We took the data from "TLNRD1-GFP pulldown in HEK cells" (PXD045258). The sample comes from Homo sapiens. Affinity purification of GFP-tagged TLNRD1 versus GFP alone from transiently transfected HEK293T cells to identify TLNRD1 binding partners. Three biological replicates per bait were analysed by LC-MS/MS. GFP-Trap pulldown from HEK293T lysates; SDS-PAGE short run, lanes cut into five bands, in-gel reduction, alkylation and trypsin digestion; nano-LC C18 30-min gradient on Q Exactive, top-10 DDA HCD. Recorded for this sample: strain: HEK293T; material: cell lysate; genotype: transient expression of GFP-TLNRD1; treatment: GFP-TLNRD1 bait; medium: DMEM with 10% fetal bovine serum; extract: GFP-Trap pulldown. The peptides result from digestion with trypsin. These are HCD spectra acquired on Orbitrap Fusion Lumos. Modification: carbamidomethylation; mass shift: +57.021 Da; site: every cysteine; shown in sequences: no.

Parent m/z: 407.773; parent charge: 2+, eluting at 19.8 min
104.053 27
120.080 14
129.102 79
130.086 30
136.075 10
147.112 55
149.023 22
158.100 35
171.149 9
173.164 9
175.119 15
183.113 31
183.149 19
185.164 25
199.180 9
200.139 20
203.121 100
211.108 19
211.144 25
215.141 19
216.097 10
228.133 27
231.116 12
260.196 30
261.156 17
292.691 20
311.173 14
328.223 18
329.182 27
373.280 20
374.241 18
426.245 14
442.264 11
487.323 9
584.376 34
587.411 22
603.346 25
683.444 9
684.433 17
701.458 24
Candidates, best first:
* LNTIIIK (confidence 99%)
PTMs: none
Monoisotopic mass: 813.5324 Da
Matched intensity: 44%
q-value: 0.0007
Order not shown by the fragments: none
Fragment matches:
104.053 27 unassigned
120.080 14 unassigned
129.102 79 y1-H2O+
130.086 30 y1-NH3+
136.075 10 unassigned
147.112 55 y1+
149.023 22 unassigned
158.100 35 unassigned
171.149 9 unassigned
173.164 9 unassigned
175.119 15 unassigned
183.113 31 unassigned
183.149 19 unassigned
185.164 25 unassigned
199.180 9 unassigned
200.139 20 a2+
203.121 100 unassigned
211.108 19 b2-NH3+
211.144 25 unassigned
215.141 19 unassigned
216.097 10 unassigned
228.133 27 b2+
231.116 12 unassigned
260.196 30 y2+
261.156 17 unassigned
292.691 20 unassigned
311.173 14 b3-H2O+
328.223 18 int TII
329.182 27 b3+
373.280 20 y3+
374.241 18 unassigned
426.245 14 unassigned
442.264 11 b4+
487.323 9 unassigned
584.376 34 unassigned
587.411 22 y5+
603.346 25 unassigned
683.444 9 y6-H2O+
684.433 17 y6-NH3+
701.458 24 y6+